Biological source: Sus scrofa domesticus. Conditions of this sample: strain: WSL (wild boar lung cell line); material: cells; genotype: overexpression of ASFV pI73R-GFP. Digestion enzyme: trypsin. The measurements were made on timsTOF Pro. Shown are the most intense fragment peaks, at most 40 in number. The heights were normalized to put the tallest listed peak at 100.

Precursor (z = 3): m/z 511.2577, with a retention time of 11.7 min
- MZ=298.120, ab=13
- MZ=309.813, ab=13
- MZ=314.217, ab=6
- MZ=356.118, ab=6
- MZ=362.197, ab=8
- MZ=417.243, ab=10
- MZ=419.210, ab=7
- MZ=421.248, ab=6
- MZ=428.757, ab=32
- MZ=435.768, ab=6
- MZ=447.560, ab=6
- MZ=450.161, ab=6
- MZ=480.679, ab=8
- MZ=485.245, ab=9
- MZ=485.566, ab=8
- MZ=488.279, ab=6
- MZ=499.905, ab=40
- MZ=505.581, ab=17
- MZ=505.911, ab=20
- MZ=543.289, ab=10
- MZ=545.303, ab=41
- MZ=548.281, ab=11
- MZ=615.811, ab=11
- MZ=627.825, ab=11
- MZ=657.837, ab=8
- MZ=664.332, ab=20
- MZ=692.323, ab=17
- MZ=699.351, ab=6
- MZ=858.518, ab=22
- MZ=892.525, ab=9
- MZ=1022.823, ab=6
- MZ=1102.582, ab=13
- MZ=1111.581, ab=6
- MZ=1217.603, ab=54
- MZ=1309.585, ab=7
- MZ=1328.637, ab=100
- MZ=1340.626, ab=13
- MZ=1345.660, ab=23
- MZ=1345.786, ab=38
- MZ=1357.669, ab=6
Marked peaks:
- b2-NH3, 298.120
- internal-GKK, 314.217
- y3, 417.243
- y7-NH3(2+), 421.248
- prec-NH3(3+), 505.581
- prec-NH3(3+) M+1, 505.911
- y9-NH3(2+), 543.289
- y4, 545.303
- y11-H2O(2+), 664.332
- y7, 858.518
- y9, 1102.582
- y10, 1217.603
- y11-NH3, 1328.637
- b11-NH3, 1340.626
- y11, 1345.660
Potential peptides:
* WQDEDGKKQLER	0.99
Theoretical neutral mass: 1530.7427 Da
Matched intensity: 56%
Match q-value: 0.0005
Neutral mass: 1530.751 Da
Residues whose order the peaks leave open: E4-D5, G6-K8, L10-R12